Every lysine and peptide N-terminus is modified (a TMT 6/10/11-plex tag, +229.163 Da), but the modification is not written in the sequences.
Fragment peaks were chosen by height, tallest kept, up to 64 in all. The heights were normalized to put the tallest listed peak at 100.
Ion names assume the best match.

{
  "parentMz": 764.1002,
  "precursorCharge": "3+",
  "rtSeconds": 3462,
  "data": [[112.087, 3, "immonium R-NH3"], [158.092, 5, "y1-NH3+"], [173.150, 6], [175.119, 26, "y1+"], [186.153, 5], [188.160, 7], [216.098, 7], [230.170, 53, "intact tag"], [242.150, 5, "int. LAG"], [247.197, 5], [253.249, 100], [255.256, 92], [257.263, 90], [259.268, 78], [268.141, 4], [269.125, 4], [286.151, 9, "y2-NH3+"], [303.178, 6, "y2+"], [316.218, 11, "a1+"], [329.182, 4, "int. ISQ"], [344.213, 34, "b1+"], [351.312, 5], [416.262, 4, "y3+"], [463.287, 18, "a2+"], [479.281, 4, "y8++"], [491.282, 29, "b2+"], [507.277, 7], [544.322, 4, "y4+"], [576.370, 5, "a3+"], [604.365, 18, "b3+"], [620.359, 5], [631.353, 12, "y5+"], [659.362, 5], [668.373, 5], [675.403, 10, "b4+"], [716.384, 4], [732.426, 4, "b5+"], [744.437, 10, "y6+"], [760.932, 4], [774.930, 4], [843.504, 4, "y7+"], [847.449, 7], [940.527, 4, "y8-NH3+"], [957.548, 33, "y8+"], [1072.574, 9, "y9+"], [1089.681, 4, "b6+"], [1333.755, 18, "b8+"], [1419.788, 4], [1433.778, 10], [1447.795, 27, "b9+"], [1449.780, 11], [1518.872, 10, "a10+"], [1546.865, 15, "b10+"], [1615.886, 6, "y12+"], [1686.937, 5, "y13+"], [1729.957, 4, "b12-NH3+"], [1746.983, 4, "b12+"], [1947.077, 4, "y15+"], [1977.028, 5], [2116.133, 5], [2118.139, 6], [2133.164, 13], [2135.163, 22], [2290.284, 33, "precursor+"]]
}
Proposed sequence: NFLAGKEDNVISQIQR
ID confidence: 0.99
Formula: C95[13C]8H170N26[15N]2O30 | Theoretical neutral mass: 2289.2847 Da | Error: -2.6 ppm | Explained intensity: 47% | Bonds covered: 15 of 15 | Protein: Cupin type-1 domain-containing protein (KIW84_056028, A0A9D4X1R0) | Position in protein: 396-411 | Species: Pisum sativum | Observed mass: 2289.279 Da

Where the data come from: Sample source (organism): Lathyrus oleraceus subsp. oleraceus. Experimental condition: material: seed protein isolate. The enzyme used for digestion was trypsin. The peptides were measured on Q Exactive.